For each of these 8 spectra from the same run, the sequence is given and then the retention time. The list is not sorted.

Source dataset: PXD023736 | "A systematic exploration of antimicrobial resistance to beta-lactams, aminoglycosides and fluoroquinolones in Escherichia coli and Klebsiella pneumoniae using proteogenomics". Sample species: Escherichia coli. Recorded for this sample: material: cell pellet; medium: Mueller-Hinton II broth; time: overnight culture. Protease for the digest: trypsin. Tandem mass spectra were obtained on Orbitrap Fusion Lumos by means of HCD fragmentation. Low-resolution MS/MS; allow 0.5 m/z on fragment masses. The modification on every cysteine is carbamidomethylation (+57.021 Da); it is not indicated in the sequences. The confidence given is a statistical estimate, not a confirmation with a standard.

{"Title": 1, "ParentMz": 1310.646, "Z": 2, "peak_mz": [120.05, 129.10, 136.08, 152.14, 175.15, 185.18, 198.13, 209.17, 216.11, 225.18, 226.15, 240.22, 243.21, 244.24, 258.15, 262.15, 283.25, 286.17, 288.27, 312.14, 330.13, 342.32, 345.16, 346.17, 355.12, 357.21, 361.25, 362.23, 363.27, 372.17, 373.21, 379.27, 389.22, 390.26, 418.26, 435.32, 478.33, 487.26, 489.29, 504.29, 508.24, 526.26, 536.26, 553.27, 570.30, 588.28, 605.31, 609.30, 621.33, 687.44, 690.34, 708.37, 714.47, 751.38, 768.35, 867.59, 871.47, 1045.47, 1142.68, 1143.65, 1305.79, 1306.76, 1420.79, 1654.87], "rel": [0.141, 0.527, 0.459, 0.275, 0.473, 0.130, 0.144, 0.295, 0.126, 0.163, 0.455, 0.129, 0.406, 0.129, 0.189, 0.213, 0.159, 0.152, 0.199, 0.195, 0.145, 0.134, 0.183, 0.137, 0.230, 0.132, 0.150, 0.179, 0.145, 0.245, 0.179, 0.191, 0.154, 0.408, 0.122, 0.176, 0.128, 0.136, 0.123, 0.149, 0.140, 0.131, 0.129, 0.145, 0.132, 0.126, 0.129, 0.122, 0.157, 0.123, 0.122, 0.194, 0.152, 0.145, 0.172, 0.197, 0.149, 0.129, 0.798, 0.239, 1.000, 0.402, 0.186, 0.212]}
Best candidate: NKFNTYVVSFDYPSSYSSVFLR
Match confidence: very strong
Other candidates: n/a
Identified fragments:
y(1) 175.15
y(2) 288.27
y(3) 435.32
y(5) 621.33
y(6) 708.37
y(7) 871.47
y(9) 1045.47
y(10) 1142.68
y(11) 1305.79
y(12) 1420.79
y(14) 1654.87
b(2) 243.21
b(3) 390.26
b(4) 504.29
b(5) 605.31
b(6) 768.35
b(7) 867.59
y(3)-NH3 418.26
b(2)-H2O 225.18
b(2)-NH3 226.15
b(3)-H2O 372.17
b(4)-NH3 487.26
b(5)-NH3 588.28
b(6)-NH3 751.38
a(3) 362.23
immonium F 120.05
immonium Y 136.08
y(10) iso1 1143.65
y(11) iso1 1306.76
Eluted at 61.0 min

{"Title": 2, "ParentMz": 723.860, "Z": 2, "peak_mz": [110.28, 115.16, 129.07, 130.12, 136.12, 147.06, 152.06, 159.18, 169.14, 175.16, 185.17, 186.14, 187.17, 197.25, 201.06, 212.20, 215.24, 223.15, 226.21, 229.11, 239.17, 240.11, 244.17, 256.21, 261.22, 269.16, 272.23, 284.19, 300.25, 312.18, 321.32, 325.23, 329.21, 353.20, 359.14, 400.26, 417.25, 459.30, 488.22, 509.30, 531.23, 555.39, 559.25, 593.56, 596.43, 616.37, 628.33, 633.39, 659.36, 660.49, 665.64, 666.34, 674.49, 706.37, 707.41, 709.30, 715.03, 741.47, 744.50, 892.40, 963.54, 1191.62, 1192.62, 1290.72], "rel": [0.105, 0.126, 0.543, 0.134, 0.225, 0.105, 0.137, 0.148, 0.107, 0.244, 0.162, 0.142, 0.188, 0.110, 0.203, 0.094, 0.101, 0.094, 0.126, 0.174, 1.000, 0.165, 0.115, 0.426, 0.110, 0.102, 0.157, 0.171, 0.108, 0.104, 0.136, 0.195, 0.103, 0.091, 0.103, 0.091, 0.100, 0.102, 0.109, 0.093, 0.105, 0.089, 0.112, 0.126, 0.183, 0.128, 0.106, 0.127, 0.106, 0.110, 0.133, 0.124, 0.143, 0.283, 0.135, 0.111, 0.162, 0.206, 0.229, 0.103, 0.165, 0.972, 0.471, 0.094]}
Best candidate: VRPMAWSCLGGGR
Match confidence: very strong
Other candidates: n/a
Identified fragments:
y(1) 175.16
y(5) 459.30
y(7) 706.37
y(8) 892.40
y(9) 963.54
y(11) 1191.62
y(11)^2 596.43
y(12)^2 674.49
b(2) 256.21
b(3) 353.20
b(5) 555.39
b(6) 741.47
y(3)-NH3 272.23
y(4)-NH3 329.21
b(2)-NH3 239.17
a(3) 325.23
precursor-H2O^2 715.03
immonium W 159.18
y(7) iso1 707.41
y(11) iso1 1192.62
Eluted at 26.4 min

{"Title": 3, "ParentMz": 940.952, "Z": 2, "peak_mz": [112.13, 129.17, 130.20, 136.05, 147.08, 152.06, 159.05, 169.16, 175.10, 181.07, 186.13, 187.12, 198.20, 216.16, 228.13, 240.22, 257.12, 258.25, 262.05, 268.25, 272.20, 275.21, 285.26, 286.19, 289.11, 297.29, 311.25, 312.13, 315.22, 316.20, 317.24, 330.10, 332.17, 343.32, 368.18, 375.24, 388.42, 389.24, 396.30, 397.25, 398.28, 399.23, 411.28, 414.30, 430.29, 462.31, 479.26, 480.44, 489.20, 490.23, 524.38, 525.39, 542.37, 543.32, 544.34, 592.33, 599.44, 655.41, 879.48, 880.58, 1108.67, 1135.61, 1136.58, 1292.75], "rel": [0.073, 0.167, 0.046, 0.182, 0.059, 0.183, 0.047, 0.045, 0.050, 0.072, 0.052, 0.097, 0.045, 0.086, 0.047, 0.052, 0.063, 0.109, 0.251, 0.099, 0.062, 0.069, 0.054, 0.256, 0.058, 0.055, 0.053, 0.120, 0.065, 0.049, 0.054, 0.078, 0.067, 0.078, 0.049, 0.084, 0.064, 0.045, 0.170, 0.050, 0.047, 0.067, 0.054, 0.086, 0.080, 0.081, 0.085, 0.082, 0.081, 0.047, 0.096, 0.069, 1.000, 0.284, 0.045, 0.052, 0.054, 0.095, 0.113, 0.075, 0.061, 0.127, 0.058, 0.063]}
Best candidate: SKVDMANPASCQLFGQK
Match confidence: very strong
Other candidates: n/a
Identified fragments:
y(1) 147.08
y(2) 275.21
y(3) 332.17
y(4) 479.26
y(5) 592.33
y(10) 1135.61
b(2) 216.16
b(4) 430.29
y(1)-H2O 129.17
y(2)-H2O 257.12
y(2)-NH3 258.25
y(4)-NH3 462.31
b(2)-H2O 198.20
b(3)-H2O 297.29
y(10) iso1 1136.58
Eluted at 28.2 min

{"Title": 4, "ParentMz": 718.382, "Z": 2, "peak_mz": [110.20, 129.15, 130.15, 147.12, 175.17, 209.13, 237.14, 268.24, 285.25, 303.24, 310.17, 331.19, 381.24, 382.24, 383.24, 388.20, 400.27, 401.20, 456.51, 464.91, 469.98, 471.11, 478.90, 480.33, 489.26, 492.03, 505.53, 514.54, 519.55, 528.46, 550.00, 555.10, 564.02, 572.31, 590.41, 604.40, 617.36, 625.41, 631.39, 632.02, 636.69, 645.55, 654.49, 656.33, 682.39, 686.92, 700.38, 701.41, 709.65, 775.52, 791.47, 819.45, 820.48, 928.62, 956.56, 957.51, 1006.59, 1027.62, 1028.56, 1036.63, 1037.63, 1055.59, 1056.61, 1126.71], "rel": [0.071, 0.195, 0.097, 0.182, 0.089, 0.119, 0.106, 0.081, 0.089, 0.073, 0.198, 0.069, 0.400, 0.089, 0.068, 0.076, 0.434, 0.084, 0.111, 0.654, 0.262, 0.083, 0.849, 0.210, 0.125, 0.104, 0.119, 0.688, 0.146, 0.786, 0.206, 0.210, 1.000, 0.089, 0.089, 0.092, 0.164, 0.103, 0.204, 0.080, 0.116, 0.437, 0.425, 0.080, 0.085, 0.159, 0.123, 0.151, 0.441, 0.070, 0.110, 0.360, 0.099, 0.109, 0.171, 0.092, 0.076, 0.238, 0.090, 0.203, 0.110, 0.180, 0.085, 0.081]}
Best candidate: KRDPQGHHVAYK
Match confidence: very strong
Other candidates: n/a
Identified fragments:
y(1) 147.12
y(2) 310.17
y(3) 381.24
y(5) 617.36
y(9) 1036.63
y(11)^2 654.49
b(2) 285.25
b(3) 400.27
b(5) 625.41
b(6) 682.39
b(7) 819.45
b(8) 956.56
b(8)^2 478.90
b(9) 1055.59
b(9)^2 528.46
b(10) 1126.71
b(10)^2 564.02
y(1)-H2O 129.15
b(2)-NH3 268.24
a(7) 791.47
a(9) 1027.62
y(4) or b(4)-NH3 480.33
b(11)^2 or y(11)-H2O^2 645.55
precursor-H2O^2 709.65
immonium H 110.20
b(3) iso1 401.20
b(7) iso1 820.48
b(8) iso1 957.51
y(9) iso1 1037.63
b(9) iso1 1056.61
Eluted at 4.3 min

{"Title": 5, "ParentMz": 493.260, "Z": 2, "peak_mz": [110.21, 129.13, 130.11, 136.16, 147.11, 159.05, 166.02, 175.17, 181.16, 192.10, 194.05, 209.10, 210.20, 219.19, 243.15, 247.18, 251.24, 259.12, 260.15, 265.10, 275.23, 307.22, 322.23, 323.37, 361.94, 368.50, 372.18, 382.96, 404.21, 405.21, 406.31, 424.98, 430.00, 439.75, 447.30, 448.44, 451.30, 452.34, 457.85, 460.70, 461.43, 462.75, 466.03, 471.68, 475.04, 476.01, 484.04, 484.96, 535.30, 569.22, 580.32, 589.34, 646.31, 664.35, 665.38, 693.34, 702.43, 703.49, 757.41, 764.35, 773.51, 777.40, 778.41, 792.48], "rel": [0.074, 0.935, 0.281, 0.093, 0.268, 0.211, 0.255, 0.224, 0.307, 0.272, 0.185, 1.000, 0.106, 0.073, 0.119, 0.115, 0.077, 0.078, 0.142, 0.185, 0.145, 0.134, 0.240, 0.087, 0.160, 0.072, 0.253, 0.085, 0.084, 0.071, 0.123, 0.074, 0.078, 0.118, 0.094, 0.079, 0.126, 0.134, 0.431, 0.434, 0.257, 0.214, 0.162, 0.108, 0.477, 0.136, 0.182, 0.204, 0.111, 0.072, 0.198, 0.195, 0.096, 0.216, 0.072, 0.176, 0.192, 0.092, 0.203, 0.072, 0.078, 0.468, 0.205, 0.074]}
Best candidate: AHIEEMKK
Match confidence: very strong
Other candidates: n/a
Identified fragments:
y(1) 147.11
y(2) 275.23
y(3) 406.31
y(4) 535.30
y(5) 664.35
y(6) 777.40
y(7)^2 457.85
b(2) 209.10
b(3) 322.23
b(4) 451.30
b(5) 580.32
y(1)-H2O 129.13
y(4)-H2O^2 259.12
y(5)-H2O 646.31
b(6)-H2O 693.34
a(2) 181.16
immonium H 110.21
y(5) iso1 665.38
y(6) iso1 778.41
Eluted at 2.5 min

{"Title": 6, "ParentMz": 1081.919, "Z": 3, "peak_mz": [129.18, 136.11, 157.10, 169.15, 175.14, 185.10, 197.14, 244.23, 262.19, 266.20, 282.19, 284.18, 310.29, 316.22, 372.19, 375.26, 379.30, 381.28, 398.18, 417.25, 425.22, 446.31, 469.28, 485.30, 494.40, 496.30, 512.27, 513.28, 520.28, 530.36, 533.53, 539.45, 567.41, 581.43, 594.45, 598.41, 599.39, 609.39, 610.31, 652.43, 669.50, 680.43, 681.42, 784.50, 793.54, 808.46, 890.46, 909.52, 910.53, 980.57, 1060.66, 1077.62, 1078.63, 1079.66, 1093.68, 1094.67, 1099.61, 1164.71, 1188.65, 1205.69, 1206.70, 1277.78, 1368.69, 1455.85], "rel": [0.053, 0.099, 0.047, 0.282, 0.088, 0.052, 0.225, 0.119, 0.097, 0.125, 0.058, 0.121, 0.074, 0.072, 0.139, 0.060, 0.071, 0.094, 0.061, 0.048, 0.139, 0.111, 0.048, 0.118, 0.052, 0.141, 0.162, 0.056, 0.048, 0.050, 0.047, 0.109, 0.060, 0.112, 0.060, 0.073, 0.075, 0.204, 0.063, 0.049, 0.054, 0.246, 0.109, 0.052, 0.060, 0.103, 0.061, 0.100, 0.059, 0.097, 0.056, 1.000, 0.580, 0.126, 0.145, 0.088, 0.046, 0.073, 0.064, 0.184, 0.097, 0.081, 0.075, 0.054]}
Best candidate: IAPVLDALKADGIPVSLDSYQPATQAYALSR
Match confidence: very strong
Other candidates: n/a
Identified fragments:
y(1) 175.14
y(2) 262.19
y(3) 375.26
y(4) 446.31
y(7) 808.46
y(8) 909.52
y(9) 980.57
y(10) 1077.62
y(10)^2 539.45
y(11) 1205.69
y(12) 1368.69
b(2) 185.10
b(3) 282.19
b(4) 381.28
b(5) 494.40
b(8) 793.54
b(12) 1164.71
b(13) 1277.78
y(2)-H2O 244.23
y(11)-NH3 1188.65
a(6) 581.43
a(7) 652.43
y(5) or b(6) 609.39
y(6) or b(7) 680.43
immonium Y 136.11
y(8) iso1 910.53
y(10) iso1 1078.63
y(11) iso1 1206.70
Eluted at 69.2 min

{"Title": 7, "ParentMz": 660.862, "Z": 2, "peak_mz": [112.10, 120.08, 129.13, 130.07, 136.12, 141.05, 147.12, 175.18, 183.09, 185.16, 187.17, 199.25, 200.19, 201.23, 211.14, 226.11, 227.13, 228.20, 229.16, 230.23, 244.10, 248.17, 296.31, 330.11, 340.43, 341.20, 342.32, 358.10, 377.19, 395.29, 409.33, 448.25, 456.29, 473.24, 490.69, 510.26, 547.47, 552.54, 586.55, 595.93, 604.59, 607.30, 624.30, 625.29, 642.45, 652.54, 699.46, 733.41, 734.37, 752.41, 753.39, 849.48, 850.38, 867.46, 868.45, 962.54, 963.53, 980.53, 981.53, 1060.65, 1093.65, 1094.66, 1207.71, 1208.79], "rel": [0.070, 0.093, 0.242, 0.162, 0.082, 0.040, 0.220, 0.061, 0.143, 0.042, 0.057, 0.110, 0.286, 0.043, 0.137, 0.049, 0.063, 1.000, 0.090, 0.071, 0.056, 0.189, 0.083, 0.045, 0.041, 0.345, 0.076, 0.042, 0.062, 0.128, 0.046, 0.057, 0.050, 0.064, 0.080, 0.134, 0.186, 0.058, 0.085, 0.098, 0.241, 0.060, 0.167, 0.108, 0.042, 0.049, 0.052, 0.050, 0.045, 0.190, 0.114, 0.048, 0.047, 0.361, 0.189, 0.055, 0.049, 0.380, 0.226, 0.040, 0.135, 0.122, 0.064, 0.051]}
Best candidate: INLLDKNDFTK
Match confidence: very strong
Other candidates: n/a
Identified fragments:
y(1) 147.12
y(2) 248.17
y(3) 395.29
y(4) 510.26
y(5) 624.30
y(6) 752.41
y(7) 867.46
y(8) 980.53
y(8)^2 490.69
y(9) 1093.65
y(9)^2 547.47
y(10) 1207.71
y(10)^2 604.59
b(2) 228.20
b(3) 341.20
y(1)-H2O 129.13
y(3)-H2O 377.19
y(5)-NH3 607.30
y(7)-H2O 849.48
y(8)-H2O 962.54
b(2)-NH3 211.14
a(2) 200.19
immonium F 120.08
y(6) iso1 753.39
y(7) iso1 868.45
y(8) iso1 981.53
y(10) iso1 1208.79
Eluted at 27.9 min

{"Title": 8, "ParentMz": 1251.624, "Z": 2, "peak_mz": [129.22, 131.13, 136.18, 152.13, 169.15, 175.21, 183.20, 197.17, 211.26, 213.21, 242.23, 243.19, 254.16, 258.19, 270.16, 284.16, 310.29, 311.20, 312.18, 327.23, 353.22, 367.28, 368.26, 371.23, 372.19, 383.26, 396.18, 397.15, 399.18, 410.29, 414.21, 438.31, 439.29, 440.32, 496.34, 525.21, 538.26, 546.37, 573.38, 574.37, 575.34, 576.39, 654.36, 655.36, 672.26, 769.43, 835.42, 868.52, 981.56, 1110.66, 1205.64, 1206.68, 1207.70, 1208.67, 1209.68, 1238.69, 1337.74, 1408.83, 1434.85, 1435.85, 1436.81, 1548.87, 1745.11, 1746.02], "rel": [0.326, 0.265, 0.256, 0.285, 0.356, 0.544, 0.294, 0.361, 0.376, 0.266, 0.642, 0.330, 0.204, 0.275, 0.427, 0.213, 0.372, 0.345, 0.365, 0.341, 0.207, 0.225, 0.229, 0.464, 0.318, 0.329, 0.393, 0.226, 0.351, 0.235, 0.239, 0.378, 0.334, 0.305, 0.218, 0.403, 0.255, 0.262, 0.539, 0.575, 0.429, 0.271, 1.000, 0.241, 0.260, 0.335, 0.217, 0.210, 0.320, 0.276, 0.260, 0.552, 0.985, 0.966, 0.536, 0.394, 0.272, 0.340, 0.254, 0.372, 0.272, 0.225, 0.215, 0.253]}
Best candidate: SGPGDEFYLQAVQELVDSALAHR
Match confidence: strong
Other candidates: n/a
Identified fragments:
y(1) 175.21
y(2) 312.18
y(3) 383.26
y(4) 496.34
y(6) 654.36
y(7) 769.43
y(8) 868.52
y(9) 981.56
y(10) 1110.66
y(11) 1238.69
y(12) 1337.74
y(13) 1408.83
b(3) 242.23
b(5) 414.21
b(5)-H2O 396.18
b(6)-H2O 525.21
b(7)-H2O 672.26
b(8)-H2O 835.42
immonium Y 136.18
y(6) iso1 655.36
Eluted at 85.7 min